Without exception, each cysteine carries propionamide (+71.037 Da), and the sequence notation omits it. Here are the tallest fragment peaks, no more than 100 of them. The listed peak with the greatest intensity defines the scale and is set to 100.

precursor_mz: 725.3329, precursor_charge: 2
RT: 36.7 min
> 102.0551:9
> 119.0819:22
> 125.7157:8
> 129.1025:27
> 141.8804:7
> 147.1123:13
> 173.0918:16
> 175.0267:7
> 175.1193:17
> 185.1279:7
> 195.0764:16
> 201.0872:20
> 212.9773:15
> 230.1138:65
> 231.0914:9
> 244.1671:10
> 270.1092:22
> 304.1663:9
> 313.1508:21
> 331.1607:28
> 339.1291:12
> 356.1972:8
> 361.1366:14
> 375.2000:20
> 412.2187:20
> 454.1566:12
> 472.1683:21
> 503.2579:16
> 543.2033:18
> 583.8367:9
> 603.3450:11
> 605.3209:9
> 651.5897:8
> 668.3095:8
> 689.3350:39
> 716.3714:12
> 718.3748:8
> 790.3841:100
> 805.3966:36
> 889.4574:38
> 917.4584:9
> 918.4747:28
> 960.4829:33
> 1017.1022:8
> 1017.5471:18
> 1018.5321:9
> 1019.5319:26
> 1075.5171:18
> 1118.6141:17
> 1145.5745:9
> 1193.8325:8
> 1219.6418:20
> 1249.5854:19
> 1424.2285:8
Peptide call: EASSDAVTWQAER
Conf.: high
Mods: none | Theoretical neutral mass: 1448.6532 Da | Precursor mass error: -1.3 ppm | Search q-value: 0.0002 | Protein: Selenoprotein O (SELENOO, G3X686) | Protein's organism: Bos taurus | Neutral mass: 1448.651 Da | Residues whose order the peaks leave open: E1-A2
Ion assignments: 102.0551 [a1]; 173.0918 [a2]; 175.1193 [y1]; 201.0872 [b2]; 270.1092 [b3-H2O]; 304.1663 [y2]; 361.1366 [ASSD internal]; 375.2000 [y3]; 472.1683 [b5-H2O]; 503.2579 [y4]; 543.2033 [b6-H2O]; 689.3350 [y5]; 790.3841 [y6]; 889.4574 [y7]; 960.4829 [y8]; 1075.5171 [y9]; 1249.5854 [y11]
Likely also present: TQTVTISDTANAVK [z=2] - 147.1123 [y1]; 230.1138 [b2]; 331.1607 [b3]; 603.3450 [y6]; 718.3748 [y7]; 1019.5319 [y10]; 1118.6141 [y11]

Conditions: The specimen is from Bos taurus. The sample: strain: German Holstein; material: kidney cortex and medulla; medium: total mixed ration, 15% crude protein. Protease: trypsin. What were the spectra measured on? Q Exactive HF.